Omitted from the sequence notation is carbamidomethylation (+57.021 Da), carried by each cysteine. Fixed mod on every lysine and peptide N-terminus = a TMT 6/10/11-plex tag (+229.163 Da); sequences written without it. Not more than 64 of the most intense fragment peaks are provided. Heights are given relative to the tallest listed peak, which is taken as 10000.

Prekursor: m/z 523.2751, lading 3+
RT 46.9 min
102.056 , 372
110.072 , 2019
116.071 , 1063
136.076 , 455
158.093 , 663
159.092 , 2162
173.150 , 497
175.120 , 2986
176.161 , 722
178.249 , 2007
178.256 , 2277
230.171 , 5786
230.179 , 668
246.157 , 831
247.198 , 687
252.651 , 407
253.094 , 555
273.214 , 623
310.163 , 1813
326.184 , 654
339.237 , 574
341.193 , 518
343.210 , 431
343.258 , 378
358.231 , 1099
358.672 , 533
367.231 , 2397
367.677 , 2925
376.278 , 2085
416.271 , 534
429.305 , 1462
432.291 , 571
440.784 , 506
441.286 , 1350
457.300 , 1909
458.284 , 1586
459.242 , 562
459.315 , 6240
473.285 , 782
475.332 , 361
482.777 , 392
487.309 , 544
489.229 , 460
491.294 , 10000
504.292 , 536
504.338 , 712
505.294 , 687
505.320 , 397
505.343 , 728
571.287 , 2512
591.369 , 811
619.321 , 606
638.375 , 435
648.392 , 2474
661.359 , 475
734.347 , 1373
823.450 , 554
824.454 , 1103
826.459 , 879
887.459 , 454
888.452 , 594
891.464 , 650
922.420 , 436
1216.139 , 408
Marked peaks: 376.278 y(1); 504.338 y(2); 591.369 y(3); 648.392 y(4); 367.231 b(1); 504.292 b(2); 252.651 b(2)++; 619.321 b(3); 310.163 b(3)++; 734.347 b(4); 367.677 b(4)++; 489.229 b(6)++; 487.309 y(2)-NH3; 358.672 b(4)-H2O++; 339.237 a(1); 110.072 Imm-H; 159.092 Imm-W; 230.171 intact tag
Leading candidate: HHDDWGSQK
Confidence: secure
Could also be: none
Precursor mass error: +5.7 ppm; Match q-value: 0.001; From protein: Uroporphyrinogen decarboxylase (URO-D) domain-containing protein (Dhaf_4610, B8FXL0); Observed mass: 1566.803 Da; Order taken from the database: none

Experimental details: The specimen is from Desulfitobacterium hafniense DCB-2. Conditions of this sample: strain: DCB-2; material: cells; extract: OFF-Gel peptide fraction; fraction: 07. Proteolytic enzyme: trypsin. Which instrument and fragmentation? Orbitrap Fusion Lumos and HCD.